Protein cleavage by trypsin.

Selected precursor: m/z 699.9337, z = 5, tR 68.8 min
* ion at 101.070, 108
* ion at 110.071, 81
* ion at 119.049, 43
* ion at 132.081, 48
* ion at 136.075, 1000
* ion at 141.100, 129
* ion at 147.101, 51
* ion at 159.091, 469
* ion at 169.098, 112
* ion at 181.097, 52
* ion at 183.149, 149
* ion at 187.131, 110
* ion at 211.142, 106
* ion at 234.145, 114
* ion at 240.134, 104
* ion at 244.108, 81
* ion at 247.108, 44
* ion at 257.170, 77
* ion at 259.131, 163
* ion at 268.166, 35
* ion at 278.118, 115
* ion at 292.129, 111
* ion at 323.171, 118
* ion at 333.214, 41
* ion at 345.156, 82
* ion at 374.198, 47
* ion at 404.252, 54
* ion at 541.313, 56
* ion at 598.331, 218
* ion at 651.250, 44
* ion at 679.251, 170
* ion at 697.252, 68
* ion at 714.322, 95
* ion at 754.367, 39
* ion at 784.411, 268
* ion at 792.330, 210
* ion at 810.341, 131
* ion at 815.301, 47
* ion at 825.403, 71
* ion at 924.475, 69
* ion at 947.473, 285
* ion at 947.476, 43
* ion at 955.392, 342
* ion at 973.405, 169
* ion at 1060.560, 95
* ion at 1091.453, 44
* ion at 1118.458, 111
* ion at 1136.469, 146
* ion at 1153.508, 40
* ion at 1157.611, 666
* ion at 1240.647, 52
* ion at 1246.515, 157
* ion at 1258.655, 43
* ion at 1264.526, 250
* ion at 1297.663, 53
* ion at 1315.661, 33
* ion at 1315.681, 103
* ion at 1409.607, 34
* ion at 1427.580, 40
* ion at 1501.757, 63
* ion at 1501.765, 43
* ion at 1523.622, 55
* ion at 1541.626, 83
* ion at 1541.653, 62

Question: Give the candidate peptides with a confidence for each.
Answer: EEDWHLYYQYNPAATIWGTPLYWGHAVSK 99%

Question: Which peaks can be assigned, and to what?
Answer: 101.070 -> Q immonium; 110.071 -> H immonium; 136.075 -> Y immonium; 159.091 -> W immonium; 169.098 -> internal PA; 183.149 -> internal PL-CO; 211.142 -> internal PL; 234.145 -> y2; 240.134 -> internal PAA; 244.108 -> internal WG; 292.129 -> internal YQ; 333.214 -> y3; 345.156 -> internal WGT; 404.252 -> y4; 541.313 -> y5; 598.331 -> y6; 679.251 -> b5-H2O; 697.252 -> b5; 754.367 -> internal PLYWGH; 784.411 -> y7; 792.330 -> b6-H2O; 810.341 -> b6; 947.473 -> y8; 955.392 -> b7-H2O; 973.405 -> b7; 1060.560 -> y9; 1118.458 -> b8-H2O; 1136.469 -> b8; 1157.611 -> y10; 1240.647 -> y11-H2O; 1246.515 -> b9-H2O; 1258.655 -> y11; 1264.526 -> b9; 1297.663 -> y12-H2O; 1315.681 -> y12; 1427.580 -> b10; 1501.757 -> y13; 1523.622 -> b11-H2O; 1541.626 -> b11

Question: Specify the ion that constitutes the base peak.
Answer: At m/z 136.075: Y immonium, corresponding to the immonium ion of tyrosine.

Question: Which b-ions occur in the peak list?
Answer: b5, b6, b7, b8, b9, b10 and b11.